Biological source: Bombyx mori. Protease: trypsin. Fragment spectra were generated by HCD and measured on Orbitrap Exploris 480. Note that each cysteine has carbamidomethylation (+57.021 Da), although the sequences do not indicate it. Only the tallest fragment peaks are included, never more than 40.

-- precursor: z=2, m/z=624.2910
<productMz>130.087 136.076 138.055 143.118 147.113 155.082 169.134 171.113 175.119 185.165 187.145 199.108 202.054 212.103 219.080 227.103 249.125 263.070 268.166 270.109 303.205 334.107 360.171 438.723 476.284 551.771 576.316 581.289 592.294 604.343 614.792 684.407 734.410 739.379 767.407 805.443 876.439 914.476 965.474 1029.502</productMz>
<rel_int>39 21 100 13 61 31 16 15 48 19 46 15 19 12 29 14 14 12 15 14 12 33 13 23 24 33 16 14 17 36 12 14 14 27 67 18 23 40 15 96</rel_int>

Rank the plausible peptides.
AM[Oxidation]DFYQTSLR - near certain

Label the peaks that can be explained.
175.119 y1, 476.284 y4, 604.343 y5, 767.407 y6, 914.476 y7, 1029.502 y8, 219.080 b2, 334.107 b3, 155.082 b2-CH4SO, 270.109 b3-CH4SO, 592.294 p-CH4SO(2+), 136.076 immonium Y

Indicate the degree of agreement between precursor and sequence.
Calculated m/z: 624.2899; error: +1.8 ppm.